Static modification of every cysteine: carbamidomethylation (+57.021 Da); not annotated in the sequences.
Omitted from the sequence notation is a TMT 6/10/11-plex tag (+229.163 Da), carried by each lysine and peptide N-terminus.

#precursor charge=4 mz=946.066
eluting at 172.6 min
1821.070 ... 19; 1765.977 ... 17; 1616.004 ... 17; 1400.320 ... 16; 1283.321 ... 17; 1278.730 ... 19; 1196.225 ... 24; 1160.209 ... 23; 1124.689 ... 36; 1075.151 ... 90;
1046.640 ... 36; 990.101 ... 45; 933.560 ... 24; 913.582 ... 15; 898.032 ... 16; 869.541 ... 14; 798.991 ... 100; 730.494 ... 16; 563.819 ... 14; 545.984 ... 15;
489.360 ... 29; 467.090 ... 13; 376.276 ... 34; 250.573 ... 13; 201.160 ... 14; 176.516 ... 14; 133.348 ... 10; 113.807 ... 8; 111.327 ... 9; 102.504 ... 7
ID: NLEAIVQEIKPTALIGVAAIGGAFSEQILK, 0.90
Mods: only the fixed ones
Theoretical neutral mass: 3780.2373 Da
Explained intensity: 63%
Protein: Malic enzyme (ME1, A0ABI7X4M8)
Residues: 375-404
Taxon: Felis catus
Neutral mass: 3780.235 Da
Stretches of unproven order: N1-K10, P11-T12, A19-I20, G21-I28
Peaks accounted for: 798.991 [b10++]; 1075.151 [b16++]; 990.101 [b14++]; 1124.689 [b17++]; 1046.640 [b15++]; 376.276 [y1]; 489.360 [y2]; 933.560 [b13++]; 1160.209 [b18++]; 1278.730 [y10]; 898.032 [b12++]

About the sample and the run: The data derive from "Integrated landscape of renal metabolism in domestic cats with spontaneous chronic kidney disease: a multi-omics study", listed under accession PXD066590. Species of origin: Felis catus. The sample: material: kidney medulla. The digest was prepared with trypsin. The measurements were made on Orbitrap Fusion Lumos.